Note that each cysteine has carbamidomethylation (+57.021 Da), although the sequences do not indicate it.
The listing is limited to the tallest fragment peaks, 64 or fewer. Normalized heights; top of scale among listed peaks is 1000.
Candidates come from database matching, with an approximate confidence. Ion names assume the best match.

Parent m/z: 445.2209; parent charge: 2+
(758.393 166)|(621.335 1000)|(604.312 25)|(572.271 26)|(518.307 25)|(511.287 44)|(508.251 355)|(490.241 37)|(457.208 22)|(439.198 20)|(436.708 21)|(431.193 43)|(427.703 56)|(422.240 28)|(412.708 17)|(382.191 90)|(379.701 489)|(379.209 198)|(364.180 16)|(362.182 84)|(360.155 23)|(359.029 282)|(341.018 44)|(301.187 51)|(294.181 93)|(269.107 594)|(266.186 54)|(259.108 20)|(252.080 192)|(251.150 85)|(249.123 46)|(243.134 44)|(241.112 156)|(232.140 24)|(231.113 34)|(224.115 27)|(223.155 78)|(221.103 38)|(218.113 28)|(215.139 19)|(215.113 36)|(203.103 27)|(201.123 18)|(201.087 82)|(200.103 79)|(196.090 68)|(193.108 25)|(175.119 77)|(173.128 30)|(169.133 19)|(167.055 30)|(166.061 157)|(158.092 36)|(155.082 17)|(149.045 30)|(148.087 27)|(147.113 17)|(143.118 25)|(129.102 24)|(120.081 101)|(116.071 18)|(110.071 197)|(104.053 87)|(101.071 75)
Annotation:
104.05: immonium M
110.07: immonium H
120.08: immonium F
158.09: y1-NH3
175.12: y1
215.11: y2-NH3
215.14: int(LE-CO)
223.16: int(HL-CO)
232.14: y2
241.11: a2
243.13: int(LE)
251.15: int(HL)
269.11: b2
362.18: y3-NH3
364.18: b3-H2O
379.21: y3
379.70: y6++
382.19: b3
436.71: precursor-NH3++
490.24: y4-H2O
508.25: y4
604.31: y5-NH3
621.34: y5
758.39: y6
Best match: MHLEFGR (confidence 99%)
PTMs: none
Mass error: -0.4 ppm
Share of listed intensity explained: 67%
Cleavages seen: 6 of 6
Source protein: Collagen alpha-3(VI) chain (COL6A3, P12111)
Protein positions: 1992-1998
Species: Homo sapiens
Neutral mass: 888.427 Da
Order not shown by the fragments: none

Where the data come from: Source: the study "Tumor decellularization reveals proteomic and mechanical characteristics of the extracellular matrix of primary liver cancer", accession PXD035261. Sample origin: Homo sapiens. Digest: trypsin. Measured on Orbitrap Fusion Lumos (HCD).